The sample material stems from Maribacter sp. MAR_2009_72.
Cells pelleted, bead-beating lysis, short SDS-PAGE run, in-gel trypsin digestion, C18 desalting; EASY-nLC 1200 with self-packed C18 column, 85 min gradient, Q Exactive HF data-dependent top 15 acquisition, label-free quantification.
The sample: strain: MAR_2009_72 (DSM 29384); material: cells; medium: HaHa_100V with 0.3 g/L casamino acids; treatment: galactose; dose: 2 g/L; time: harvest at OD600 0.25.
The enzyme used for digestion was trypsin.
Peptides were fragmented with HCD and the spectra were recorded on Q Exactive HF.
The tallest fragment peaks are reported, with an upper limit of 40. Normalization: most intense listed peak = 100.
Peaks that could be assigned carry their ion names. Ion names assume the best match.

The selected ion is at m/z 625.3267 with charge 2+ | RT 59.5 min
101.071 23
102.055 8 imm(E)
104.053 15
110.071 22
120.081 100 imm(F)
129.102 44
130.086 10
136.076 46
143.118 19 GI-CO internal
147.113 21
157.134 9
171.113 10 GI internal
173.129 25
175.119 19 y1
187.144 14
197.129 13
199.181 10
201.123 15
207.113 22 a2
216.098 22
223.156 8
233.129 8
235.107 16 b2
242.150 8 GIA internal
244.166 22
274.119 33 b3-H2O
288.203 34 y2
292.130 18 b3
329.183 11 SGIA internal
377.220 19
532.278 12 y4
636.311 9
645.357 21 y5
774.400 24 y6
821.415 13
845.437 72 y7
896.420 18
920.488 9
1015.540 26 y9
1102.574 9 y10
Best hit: FSGIAEIEDLR
Estimated confidence: 0.99
Next best: -
Calculated mass: 1248.6350 Da
Mass error: +3.1 ppm
Bond coverage: 9 of 10